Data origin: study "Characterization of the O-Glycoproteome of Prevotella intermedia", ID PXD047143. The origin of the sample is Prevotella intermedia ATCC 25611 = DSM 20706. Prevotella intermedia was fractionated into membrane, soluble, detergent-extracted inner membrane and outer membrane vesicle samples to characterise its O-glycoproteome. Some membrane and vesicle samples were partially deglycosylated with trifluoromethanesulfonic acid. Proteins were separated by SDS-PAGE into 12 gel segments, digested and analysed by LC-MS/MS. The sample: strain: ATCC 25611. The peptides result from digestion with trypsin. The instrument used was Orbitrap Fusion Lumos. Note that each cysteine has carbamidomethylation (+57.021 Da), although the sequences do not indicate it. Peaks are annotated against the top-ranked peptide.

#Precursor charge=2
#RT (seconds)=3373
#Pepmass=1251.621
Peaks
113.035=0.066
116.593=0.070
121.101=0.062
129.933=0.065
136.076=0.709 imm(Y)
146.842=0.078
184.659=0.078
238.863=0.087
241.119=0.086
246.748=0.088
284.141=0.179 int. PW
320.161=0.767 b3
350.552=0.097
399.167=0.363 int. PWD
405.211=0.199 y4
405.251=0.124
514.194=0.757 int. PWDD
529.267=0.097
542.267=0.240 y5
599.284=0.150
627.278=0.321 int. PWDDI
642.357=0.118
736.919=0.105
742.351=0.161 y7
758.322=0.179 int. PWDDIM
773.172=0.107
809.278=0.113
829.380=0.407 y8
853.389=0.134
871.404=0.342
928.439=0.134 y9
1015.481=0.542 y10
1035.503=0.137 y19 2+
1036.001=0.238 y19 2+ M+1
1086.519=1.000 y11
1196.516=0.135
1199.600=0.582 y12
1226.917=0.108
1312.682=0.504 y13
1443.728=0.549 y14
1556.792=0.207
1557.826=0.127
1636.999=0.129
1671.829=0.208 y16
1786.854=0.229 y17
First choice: VGYLPWDDIMLLASVSAEHNGSK (high)
Chemical formula: C112H172N28O35S; Calculated mass: 2501.2261 Da; Share of listed intensity explained: 75%; Backbone bonds with an ion: 14 of 22; Measured neutral mass: 2501.227 Da; Order not fixed by the main ion series: V1-Y3, P5-W6, D8-I9, A17-E18, N20-K23